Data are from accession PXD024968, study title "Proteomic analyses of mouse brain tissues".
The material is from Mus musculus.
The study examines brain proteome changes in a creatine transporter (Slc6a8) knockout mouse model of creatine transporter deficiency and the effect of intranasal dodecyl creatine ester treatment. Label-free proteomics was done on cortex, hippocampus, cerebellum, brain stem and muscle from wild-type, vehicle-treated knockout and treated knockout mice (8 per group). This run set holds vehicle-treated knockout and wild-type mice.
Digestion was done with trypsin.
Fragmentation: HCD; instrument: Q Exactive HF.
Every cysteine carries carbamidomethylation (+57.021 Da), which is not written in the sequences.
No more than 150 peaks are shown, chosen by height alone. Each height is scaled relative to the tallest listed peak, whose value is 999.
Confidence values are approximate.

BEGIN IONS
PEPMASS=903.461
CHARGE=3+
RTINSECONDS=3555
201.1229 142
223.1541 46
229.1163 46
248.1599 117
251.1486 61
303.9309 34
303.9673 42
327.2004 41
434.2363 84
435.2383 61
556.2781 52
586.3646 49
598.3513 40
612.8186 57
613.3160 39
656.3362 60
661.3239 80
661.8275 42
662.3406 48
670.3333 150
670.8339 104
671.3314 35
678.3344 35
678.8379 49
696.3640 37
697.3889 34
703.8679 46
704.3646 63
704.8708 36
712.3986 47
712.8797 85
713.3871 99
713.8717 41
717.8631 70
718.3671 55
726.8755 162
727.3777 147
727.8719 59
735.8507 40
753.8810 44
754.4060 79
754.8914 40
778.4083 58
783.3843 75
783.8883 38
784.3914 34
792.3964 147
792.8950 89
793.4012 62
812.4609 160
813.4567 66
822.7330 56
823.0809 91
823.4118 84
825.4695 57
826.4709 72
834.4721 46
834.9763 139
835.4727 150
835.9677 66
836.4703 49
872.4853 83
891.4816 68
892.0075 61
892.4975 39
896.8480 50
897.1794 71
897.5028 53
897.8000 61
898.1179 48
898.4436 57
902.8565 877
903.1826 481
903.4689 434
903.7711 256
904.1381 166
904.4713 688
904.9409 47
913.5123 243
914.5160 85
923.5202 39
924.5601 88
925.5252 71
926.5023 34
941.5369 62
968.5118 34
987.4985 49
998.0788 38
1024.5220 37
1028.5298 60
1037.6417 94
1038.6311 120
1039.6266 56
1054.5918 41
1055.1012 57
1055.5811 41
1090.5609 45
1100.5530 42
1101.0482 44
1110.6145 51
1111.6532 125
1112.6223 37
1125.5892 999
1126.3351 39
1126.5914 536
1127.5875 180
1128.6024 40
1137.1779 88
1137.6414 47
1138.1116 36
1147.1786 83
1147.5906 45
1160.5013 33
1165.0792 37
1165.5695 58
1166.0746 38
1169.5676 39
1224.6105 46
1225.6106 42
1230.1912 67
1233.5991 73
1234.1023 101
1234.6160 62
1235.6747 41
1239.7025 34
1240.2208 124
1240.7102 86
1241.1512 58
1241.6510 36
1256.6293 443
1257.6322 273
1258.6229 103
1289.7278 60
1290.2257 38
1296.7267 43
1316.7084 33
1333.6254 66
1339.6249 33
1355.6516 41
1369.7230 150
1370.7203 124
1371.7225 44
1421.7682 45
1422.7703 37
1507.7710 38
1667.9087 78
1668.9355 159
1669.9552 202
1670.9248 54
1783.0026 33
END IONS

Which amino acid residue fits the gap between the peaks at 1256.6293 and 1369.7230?
Spacing 113.0937 -> leucine or isoleucine (L/I), residue mass 113.0841.

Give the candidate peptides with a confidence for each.
EVWDKDKTSIHIMPDTPEINLAR
Certainty: 0.99

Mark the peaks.
ion	m/z
a2	201.1229
b2	229.1163
y5	586.3646
b11-H2O++	661.3239
b11-H2O++ iso1	661.8275
b11++	670.3333
b11++ iso1	670.8339
b11++ iso2	671.3314
y6-H2O	697.3889
b12-H2O++	717.8631
b12-H2O++ iso1	718.3671
b12++	726.8755
b12++ iso1	727.3777
y13++	753.8810
b13-H2O++	783.3843
b13-H2O++ iso1	783.8883
b13-H2O++ iso2	784.3914
b13++	792.3964
b13++ iso1	792.8950
b13++ iso2	793.4012
y7	812.4609
y8	913.5123
y8 iso1	914.5160
y17++	968.5118
y9	1028.5298
y10	1125.5892
y10 iso1	1126.5914
y10 iso2	1127.5875
y20++	1147.5906
y11	1256.6293
y11 iso1	1257.6322
y12	1369.7230
y12 iso1	1370.7203
y12 iso2	1371.7225

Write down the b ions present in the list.
b2, b11, b12 and b13.

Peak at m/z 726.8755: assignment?
The ion b12++ accounts for m/z 726.8755: the first 12 residues (EVWDKDKTSIHI), charge 2+.

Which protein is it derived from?
Nebulin (Neb, A0A571BF58), residues 4664 to 4686.